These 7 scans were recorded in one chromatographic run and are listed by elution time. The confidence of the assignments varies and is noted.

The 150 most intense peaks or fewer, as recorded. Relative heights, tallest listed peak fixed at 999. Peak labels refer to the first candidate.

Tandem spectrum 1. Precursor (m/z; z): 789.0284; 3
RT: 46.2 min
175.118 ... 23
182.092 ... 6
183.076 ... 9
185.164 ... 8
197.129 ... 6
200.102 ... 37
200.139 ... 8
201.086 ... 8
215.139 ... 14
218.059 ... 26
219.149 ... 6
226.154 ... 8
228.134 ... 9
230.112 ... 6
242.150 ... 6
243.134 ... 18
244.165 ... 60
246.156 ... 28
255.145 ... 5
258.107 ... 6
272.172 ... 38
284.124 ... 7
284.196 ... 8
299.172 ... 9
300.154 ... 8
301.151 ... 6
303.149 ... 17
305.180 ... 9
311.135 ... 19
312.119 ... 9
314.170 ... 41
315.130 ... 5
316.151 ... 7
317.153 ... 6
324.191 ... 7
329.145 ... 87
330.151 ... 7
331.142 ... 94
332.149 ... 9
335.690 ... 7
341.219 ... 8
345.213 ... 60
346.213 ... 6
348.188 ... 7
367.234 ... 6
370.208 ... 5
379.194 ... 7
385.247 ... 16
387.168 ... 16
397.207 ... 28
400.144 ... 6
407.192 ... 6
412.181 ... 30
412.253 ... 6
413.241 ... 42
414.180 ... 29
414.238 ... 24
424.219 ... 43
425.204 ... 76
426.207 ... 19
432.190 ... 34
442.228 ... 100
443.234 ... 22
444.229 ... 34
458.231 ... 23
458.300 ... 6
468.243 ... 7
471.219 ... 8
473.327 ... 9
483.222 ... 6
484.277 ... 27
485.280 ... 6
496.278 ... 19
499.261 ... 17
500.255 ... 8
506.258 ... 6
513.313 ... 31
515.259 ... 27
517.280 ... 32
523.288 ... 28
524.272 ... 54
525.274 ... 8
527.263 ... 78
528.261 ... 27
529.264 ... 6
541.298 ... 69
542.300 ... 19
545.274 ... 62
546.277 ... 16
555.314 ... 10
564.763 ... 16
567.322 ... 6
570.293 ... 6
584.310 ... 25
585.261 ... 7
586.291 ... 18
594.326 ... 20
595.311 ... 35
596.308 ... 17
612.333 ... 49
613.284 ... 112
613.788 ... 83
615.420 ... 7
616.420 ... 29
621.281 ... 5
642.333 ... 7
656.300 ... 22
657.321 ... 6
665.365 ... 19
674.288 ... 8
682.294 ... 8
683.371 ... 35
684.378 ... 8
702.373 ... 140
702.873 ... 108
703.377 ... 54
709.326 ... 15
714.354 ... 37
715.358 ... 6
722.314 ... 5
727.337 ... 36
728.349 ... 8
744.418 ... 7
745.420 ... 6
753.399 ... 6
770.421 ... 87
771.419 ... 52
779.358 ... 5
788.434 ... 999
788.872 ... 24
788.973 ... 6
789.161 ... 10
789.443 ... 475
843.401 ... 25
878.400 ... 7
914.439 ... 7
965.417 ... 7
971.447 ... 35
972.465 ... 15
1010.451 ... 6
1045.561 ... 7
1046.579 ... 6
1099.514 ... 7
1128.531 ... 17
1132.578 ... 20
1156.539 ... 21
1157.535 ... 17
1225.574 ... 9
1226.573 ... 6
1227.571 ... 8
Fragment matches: 175.118 (y1) | 272.172 (y2) | 458.231 (y4) | 515.259 (y5) | 586.291 (y6) | 657.321 (y7) | 714.354 (y8) | 843.401 (y9) | 914.439 (y10) | 971.447 (y11) | 1099.514 (y13) | 1156.539 (y14) | 1227.571 (y15) | 585.261 (b8) | 656.300 (b9) | 727.337 (b10) | 1010.451 (b13) | 255.145 (y2-17) | 709.326 (b10-18) | 715.358 (y8+i) | 1157.535 (y14+i)
Leading candidate: AAAGGEGAAAPGEQAGGAGAEGAAGGEPR, probability 0.90

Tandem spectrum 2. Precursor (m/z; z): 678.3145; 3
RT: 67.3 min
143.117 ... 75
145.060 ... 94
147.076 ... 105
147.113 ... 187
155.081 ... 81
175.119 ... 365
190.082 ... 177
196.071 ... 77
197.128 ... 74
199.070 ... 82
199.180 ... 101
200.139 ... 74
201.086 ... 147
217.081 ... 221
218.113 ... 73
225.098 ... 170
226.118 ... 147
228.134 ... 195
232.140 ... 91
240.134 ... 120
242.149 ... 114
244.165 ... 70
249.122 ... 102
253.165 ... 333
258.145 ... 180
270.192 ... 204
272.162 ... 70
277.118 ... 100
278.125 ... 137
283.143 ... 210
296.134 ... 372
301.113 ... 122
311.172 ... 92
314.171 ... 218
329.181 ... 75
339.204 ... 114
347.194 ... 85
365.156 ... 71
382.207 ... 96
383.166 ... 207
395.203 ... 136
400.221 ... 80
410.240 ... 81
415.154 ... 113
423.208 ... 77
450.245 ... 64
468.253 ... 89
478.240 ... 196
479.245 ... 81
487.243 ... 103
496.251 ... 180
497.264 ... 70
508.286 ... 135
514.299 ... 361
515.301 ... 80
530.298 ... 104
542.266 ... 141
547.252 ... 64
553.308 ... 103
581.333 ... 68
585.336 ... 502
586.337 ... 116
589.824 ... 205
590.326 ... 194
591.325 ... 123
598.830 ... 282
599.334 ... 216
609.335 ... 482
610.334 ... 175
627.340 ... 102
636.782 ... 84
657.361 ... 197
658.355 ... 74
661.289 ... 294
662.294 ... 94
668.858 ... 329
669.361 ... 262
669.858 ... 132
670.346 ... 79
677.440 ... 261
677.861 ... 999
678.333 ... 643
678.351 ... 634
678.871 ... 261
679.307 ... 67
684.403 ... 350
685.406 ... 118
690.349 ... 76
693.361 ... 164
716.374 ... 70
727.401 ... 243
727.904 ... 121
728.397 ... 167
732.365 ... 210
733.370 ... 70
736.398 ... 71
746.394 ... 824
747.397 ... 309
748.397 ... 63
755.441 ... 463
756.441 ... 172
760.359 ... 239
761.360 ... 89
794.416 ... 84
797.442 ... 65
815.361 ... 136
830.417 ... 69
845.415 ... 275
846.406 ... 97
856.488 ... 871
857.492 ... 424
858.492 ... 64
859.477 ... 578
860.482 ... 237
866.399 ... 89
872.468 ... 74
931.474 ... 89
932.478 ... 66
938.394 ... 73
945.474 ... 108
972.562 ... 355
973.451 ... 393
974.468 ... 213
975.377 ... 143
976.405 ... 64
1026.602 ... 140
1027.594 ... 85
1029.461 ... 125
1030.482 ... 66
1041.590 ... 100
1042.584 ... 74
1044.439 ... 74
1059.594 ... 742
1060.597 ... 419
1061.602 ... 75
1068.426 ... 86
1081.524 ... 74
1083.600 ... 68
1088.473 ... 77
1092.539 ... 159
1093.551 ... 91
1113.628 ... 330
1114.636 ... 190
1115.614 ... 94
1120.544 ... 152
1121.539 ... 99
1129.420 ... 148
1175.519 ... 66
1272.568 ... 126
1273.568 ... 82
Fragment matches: 175.119 (y1) | 542.266 (y4) | 815.361 (y7) | 1088.473 (y9) | 1175.519 (y10) | 1272.568 (y11) | 636.782 (y11(2+)) | 547.252 (b4) | 661.289 (b5) | 760.359 (b6) | 732.365 (a6) | 662.294 (b5+i) | 733.370 (a6+i) | 761.360 (b6+i) | 1273.568 (y11+i)
Leading candidate: RC[Carbamidomethyl]VMNVPSLC[Carbamidomethyl]GTDHTER isolated at M+1, probability 0.85

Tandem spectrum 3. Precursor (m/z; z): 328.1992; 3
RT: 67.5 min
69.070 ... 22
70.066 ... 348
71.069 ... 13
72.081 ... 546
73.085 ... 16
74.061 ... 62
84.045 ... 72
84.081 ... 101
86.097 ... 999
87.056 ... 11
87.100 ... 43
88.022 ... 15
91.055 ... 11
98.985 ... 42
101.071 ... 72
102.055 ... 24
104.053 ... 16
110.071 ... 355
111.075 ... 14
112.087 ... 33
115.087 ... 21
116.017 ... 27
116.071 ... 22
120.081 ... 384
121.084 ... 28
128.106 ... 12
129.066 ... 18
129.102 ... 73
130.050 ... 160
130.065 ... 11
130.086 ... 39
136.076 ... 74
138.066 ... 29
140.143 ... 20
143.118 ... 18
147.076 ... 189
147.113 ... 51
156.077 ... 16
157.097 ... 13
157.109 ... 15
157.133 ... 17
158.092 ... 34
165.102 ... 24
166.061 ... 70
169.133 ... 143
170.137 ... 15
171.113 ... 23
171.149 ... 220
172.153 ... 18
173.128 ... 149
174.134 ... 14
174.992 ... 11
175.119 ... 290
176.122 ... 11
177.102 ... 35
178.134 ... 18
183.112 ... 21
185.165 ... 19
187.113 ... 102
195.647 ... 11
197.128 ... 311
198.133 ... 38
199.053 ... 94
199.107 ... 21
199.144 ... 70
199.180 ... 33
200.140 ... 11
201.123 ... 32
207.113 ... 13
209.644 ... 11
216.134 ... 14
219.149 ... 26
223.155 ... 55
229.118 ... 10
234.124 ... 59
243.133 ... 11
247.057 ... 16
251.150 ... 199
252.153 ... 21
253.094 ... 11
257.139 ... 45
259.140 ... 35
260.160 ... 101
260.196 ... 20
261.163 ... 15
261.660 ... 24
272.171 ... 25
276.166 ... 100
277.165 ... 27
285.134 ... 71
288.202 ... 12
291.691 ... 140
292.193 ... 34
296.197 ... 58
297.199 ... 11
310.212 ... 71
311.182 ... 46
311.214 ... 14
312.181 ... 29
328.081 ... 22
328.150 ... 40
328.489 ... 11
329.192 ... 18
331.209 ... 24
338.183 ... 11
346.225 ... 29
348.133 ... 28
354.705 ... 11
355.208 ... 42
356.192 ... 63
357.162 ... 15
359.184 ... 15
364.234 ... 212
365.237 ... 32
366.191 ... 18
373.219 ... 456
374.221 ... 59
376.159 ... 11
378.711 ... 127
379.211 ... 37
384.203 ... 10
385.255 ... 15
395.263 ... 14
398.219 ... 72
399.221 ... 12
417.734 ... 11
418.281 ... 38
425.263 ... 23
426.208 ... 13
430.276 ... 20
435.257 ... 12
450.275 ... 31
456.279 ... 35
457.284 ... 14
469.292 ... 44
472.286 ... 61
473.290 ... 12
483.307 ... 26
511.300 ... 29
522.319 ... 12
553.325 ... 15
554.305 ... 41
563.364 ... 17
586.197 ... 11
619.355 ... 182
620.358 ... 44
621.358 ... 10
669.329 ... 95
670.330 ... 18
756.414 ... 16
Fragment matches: 175.119 (y1) | 276.166 (y2) | 373.219 (y3) | 187.113 (y3(2+)) | 472.286 (y4) | 619.355 (y5) | 756.414 (y6) | 378.711 (y6(2+)) | 435.257 (y7(2+)) | 364.234 (b3) | 511.300 (b4) | 157.109 (y1-18) | 158.092 (y1-17) | 259.140 (y2-17) | 355.208 (y3-18) | 356.192 (y3-17) | 346.225 (b3-18) | 199.180 (a2) | 483.307 (a4) | 169.133 (internal VP-28) | 171.113 (internal PT-28) | 197.128 (internal VP) | 199.107 (internal PT) | 223.155 (internal LH-28) | 251.150 (internal LH) | 257.139 (internal HF-28) | 285.134 (internal HF) | 384.203 (internal HFV) | 398.219 (internal LHF) | 70.066 (immonium P) | 72.081 (immonium V) | 74.061 (immonium T) | 86.097 (immonium L/I) | 110.071 (immonium H) | 112.087 (immonium R-17) | 120.081 (immonium F) | 71.069 (immonium P+i) | 73.085 (immonium V+i) | 87.100 (immonium L/I+i) | 111.075 (immonium H+i) | 121.084 (immonium F+i) | 170.137 (internal VP-28+i) | 176.122 (y1+i) | 198.133 (internal VP+i) | 252.153 (internal LH+i) | 365.237 (b3+i) | 374.221 (y3+i) | 379.211 (y6(2+)+i) | 399.221 (internal LHF+i) | 473.290 (y4+i) | 620.358 (y5+i) | 621.358 (y5+2i)
Leading candidate: LLHFVPTR, probability 0.99

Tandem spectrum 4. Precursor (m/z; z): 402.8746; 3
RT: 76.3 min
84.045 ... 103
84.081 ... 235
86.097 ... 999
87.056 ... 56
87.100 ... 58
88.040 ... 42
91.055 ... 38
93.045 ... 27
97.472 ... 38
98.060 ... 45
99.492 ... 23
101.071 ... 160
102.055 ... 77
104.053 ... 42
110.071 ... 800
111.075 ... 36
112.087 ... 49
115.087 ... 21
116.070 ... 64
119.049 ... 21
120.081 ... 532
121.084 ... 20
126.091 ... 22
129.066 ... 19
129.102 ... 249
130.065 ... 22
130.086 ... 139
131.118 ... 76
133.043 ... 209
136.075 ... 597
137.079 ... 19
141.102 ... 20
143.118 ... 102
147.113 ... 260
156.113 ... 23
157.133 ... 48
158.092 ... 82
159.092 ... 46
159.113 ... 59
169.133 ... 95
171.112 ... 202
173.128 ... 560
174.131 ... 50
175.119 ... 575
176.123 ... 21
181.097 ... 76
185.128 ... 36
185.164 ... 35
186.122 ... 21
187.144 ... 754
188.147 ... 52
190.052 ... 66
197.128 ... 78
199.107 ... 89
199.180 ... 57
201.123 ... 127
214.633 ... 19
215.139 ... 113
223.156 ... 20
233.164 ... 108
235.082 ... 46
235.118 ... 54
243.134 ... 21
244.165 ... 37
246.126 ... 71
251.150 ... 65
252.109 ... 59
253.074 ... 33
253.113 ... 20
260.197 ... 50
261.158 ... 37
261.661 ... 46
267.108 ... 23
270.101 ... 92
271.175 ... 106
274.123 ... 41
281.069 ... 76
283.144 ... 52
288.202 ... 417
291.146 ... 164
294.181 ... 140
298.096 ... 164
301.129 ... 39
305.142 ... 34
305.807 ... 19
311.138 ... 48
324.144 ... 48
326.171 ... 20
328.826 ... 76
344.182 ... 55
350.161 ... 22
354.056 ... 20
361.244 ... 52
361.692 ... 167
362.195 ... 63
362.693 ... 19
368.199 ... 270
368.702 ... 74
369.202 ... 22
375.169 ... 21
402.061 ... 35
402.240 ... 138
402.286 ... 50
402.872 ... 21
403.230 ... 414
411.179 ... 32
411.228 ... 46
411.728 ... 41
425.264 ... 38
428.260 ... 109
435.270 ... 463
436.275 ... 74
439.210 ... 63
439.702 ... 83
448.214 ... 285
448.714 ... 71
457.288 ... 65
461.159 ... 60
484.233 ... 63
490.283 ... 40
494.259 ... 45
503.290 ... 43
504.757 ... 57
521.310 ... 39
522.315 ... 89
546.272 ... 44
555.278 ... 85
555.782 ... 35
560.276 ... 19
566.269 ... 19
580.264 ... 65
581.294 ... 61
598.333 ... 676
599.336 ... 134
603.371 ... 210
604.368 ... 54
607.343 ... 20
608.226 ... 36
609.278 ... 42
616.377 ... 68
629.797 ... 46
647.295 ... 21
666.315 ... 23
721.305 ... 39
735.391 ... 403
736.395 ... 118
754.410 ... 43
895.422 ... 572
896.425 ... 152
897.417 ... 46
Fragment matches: 175.119 (y1) | 288.202 (y2) | 435.270 (y3) | 598.333 (y4) | 735.391 (y5) | 368.199 (y5(2+)) | 895.422 (y6) | 448.214 (y6(2+)) | 504.757 (y7(2+)) | 555.278 (y8(2+)) | 199.107 (b2) | 609.278 (b5) | 305.142 (b5(2+)) | 158.092 (y1-17) | 271.175 (y2-17) | 439.702 (y6-17(2+)) | 546.272 (y8-18(2+)) | 181.097 (b2-18) | 294.181 (b3-18) | 171.112 (a2) | 402.872 (parent(3+)) | 187.144 (internal TI-28) | 197.128 (internal TI-18) | 215.139 (internal TI) | 233.164 (internal FI-28) | 246.126 (internal IC[Carbamidomethyl]-28) | 261.158 (internal FI) | 270.101 (internal C[Carbamidomethyl]H-28) | 274.123 (internal IC[Carbamidomethyl]) | 283.144 (internal YF-28) | 298.096 (internal C[Carbamidomethyl]H) | 301.129 (internal HY) | 311.138 (internal YF) | 375.169 (internal TIC[Carbamidomethyl]) | 411.179 (internal IC[Carbamidomethyl]H) | 461.159 (internal C[Carbamidomethyl]HY) | 608.226 (internal C[Carbamidomethyl]HYF) | 86.097 (immonium L/I) | 110.071 (immonium H) | 112.087 (immonium R-17) | 120.081 (immonium F) | 133.043 (immonium C(cam)) | 136.075 (immonium Y) | 87.100 (immonium L/I+i) | 111.075 (immonium H+i) | 121.084 (immonium F+i) | 137.079 (immonium Y+i) | 176.123 (y1+i) | 188.147 (internal TI-28+i) | 368.702 (y5(2+)+i) | 369.202 (y5(2+)+2i) | 436.275 (y3+i) | 448.714 (y6(2+)+i) | 555.782 (y8(2+)+i) | 599.336 (y4+i) | 736.395 (y5+i) | 896.425 (y6+i)
Leading candidate: PTIC[Carbamidomethyl]HYFIR, probability 0.99

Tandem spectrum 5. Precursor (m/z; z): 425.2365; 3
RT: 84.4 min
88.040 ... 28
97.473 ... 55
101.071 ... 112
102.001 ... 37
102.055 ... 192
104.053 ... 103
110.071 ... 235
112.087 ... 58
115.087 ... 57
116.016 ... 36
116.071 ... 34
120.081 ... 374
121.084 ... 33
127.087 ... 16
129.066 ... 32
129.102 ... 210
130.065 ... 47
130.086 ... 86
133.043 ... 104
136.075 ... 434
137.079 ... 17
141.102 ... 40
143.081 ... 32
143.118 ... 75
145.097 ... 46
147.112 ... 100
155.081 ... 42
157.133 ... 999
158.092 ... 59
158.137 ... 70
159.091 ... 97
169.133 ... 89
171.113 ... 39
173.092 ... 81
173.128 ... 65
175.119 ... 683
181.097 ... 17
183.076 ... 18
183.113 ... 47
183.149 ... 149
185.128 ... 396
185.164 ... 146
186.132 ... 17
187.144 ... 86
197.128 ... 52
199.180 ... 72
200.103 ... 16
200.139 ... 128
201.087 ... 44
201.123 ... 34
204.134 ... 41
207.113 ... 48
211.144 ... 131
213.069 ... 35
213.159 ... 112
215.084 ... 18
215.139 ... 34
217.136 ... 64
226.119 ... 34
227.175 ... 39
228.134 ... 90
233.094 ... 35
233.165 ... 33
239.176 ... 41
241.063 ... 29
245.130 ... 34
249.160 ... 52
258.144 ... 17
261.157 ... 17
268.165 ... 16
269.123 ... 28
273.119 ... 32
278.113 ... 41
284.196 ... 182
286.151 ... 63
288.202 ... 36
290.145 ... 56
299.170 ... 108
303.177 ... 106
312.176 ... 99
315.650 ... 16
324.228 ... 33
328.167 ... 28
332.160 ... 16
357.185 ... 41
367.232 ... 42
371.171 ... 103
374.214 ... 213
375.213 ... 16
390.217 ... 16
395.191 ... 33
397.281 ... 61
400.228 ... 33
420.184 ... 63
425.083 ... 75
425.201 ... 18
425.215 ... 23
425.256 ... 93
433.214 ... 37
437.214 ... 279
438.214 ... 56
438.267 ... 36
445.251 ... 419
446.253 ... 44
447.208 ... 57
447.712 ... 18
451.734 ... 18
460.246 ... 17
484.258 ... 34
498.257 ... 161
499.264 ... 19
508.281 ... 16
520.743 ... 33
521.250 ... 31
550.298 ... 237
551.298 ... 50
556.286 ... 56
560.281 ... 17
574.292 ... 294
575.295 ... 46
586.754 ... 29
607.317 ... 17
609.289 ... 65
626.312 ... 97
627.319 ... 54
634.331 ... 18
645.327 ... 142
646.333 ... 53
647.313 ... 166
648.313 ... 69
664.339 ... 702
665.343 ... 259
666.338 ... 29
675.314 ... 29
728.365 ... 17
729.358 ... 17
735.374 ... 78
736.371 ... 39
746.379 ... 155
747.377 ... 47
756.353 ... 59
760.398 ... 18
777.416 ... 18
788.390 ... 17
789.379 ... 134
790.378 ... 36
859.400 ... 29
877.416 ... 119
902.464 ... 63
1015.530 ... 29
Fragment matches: 175.119 (y1) | 303.177 (y2) | 374.214 (y3) | 445.251 (y4) | 574.292 (y5) | 645.327 (y6) | 746.379 (y7) | 877.416 (y8) | 185.128 (b2) | 284.196 (b3) | 397.281 (b4) | 158.092 (y1-17) | 286.151 (y2-17) | 357.185 (y3-17) | 556.286 (y5-18) | 728.365 (y7-18) | 729.358 (y7-17) | 859.400 (y8-18) | 157.133 (a2) | 101.071 (immonium Q) | 102.055 (immonium E) | 104.053 (immonium M) | 112.087 (immonium R-17) | 158.137 (a2+i) | 186.132 (b2+i) | 446.253 (y4+i) | 575.295 (y5+i) | 646.333 (y6+i) | 747.377 (y7+i)
Leading candidate: ALVLMTAEAAQR, probability 0.99

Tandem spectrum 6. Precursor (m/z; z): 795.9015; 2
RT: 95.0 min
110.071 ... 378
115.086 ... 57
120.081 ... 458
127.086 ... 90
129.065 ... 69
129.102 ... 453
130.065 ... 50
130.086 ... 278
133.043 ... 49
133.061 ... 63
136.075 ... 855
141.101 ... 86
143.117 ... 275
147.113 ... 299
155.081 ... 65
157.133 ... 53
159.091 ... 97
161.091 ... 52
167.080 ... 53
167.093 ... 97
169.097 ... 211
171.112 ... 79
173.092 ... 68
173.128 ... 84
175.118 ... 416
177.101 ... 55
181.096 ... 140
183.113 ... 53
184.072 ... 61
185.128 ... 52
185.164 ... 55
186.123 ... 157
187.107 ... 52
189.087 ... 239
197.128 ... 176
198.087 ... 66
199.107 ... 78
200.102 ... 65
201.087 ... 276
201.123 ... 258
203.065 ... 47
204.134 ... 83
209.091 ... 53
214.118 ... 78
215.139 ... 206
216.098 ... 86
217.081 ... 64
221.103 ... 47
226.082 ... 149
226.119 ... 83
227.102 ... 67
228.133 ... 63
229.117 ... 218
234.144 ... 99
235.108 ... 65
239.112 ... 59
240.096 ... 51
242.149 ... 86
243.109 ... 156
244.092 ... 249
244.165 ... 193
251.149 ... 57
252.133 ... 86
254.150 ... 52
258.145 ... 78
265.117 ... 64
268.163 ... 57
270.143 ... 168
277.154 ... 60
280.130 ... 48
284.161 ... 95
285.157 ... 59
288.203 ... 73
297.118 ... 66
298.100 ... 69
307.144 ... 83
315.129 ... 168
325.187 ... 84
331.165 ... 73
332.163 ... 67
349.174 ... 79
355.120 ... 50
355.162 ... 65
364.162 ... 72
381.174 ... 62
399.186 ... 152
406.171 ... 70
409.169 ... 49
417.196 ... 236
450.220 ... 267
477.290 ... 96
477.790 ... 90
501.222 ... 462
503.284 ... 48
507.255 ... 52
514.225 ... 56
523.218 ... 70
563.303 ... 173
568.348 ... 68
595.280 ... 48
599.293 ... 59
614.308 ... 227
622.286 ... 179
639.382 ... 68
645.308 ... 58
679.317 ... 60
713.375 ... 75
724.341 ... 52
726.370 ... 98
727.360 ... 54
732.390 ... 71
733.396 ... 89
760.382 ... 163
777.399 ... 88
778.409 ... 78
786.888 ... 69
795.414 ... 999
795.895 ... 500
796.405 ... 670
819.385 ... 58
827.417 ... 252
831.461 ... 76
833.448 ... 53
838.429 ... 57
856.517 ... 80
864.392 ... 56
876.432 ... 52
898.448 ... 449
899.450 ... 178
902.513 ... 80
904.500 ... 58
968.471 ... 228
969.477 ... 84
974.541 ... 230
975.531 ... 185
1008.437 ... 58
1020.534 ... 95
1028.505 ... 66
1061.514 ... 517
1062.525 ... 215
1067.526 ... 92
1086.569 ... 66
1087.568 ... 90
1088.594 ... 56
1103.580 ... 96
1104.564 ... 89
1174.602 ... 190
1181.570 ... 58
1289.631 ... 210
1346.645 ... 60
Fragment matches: 147.113 (y1) | 307.144 (y2) | 501.222 (y3) | 614.308 (y4) | 713.375 (y5) | 827.417 (y6) | 898.448 (y7) | 1061.514 (y8) | 1174.602 (y9) | 1289.631 (y10) | 189.087 (b2) | 417.196 (b4) | 129.102 (y1-18) | 130.086 (y1-17) | 284.161 (b3-18) | 399.186 (b4-18) | 161.091 (a2) | 786.888 (parent-18(2+)) | 795.895 (parent(2+)) | 285.157 (internal ANV) | 110.071 (immonium H) | 133.043 (immonium C(cam)) | 136.075 (immonium Y) | 899.450 (y7+i) | 1062.525 (y8+i)
Leading candidate: TSLDLYANVIH[Carbamidomethyl]C[Carbamidomethyl]K, probability 0.75

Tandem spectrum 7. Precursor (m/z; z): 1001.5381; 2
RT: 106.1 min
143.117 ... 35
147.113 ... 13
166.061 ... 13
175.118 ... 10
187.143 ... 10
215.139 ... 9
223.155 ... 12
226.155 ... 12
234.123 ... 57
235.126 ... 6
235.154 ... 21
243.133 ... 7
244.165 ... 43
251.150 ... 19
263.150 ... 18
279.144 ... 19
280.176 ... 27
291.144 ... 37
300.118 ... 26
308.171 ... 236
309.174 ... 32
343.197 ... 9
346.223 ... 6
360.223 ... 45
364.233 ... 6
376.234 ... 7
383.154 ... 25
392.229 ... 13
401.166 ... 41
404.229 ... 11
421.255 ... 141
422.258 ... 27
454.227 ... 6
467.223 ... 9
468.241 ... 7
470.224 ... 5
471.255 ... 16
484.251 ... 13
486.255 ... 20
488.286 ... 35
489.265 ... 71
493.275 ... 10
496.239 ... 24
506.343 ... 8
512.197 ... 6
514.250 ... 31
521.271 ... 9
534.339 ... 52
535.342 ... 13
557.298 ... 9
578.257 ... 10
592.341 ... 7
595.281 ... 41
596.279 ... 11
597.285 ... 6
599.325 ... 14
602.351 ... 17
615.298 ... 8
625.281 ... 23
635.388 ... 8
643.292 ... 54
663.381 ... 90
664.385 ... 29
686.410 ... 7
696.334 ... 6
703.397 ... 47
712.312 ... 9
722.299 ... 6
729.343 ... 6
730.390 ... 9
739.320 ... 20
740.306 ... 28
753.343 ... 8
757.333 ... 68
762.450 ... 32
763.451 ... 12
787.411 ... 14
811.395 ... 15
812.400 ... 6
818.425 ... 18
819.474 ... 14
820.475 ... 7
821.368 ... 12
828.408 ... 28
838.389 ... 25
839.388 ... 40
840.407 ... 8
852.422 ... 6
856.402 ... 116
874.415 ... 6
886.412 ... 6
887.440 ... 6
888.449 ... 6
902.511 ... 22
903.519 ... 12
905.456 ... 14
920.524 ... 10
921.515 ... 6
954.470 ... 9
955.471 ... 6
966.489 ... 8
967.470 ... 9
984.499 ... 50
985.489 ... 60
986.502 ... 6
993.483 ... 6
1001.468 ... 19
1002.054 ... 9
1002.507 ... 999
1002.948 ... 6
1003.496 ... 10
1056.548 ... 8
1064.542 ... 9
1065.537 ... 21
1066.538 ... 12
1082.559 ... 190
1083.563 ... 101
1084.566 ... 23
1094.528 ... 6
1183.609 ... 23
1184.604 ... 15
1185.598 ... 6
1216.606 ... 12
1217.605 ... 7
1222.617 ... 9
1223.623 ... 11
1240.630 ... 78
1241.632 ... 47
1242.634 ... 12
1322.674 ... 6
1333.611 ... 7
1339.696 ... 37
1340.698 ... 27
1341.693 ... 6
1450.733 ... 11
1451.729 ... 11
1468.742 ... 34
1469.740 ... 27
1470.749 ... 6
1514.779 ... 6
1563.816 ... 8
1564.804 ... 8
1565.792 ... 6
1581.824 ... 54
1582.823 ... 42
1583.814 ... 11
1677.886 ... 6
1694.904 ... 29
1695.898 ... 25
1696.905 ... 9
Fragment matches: 147.113 (y1) | 244.165 (y2) | 488.286 (y4) | 730.390 (y6) | 787.411 (y7) | 888.449 (y8) | 1082.559 (y10) | 1183.609 (y11) | 1240.630 (y12) | 1339.696 (y13) | 1468.742 (y14) | 1581.824 (y15) | 1694.904 (y16) | 308.171 (b2) | 421.255 (b3) | 534.339 (b4) | 663.381 (b5) | 762.450 (b6) | 819.474 (b7) | 920.524 (b8) | 226.155 (y2-18) | 471.255 (y4-17) | 484.251 (y9-18(2+)) | 1064.542 (y10-18) | 1065.537 (y10-17) | 1222.617 (y12-18) | 1322.674 (y13-17) | 1450.733 (y14-18) | 1563.816 (y15-18) | 1564.804 (y15-17) | 1677.886 (y16-17) | 902.511 (b8-18) | 143.117 (a1) | 280.176 (a2) | 506.343 (a4) | 635.388 (a5) | 215.139 (internal IE-28) | 223.155 (internal HI-28) | 243.133 (internal IE) | 251.150 (internal HI) | 364.233 (internal HII) | 467.223 (internal PPTGN) | 493.275 (internal HIIE) | 595.281 (internal PPTGNQ) | 309.174 (b2+i) | 422.258 (b3+i) | 535.342 (b4+i) | 664.385 (b5+i) | 763.451 (b6+i) | 820.475 (b7+i) | 903.519 (b8-18+i) | 1066.538 (y10-17+i) | 1083.563 (y10+i) | 1084.566 (y10+2i) | 1184.604 (y11+i) | 1185.598 (y11+2i) | 1223.623 (y12-18+i) | 1241.632 (y12+i) | 1242.634 (y12+2i) | 1340.698 (y13+i) | 1341.693 (y13+2i) | 1451.729 (y14-18+i) | 1469.740 (y14+i) | 1470.749 (y14+2i) | 1582.823 (y15+i) | 1583.814 (y15+2i) | 1695.898 (y16+i) | 1696.905 (y16+2i)
Leading candidate: [Carbamidomethyl]-LHIIEVGTPPTGNQPFPK, probability 0.60; or LH[Carbamidomethyl]IIEVGTPPTGNQPFPK, probability 0.15

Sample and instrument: Derived from Mus musculus. Recorded for this sample: genotype: wild type. Proteolytic enzyme: trypsin. The spectra come from Q Exactive Plus, and fragmentation was by HCD.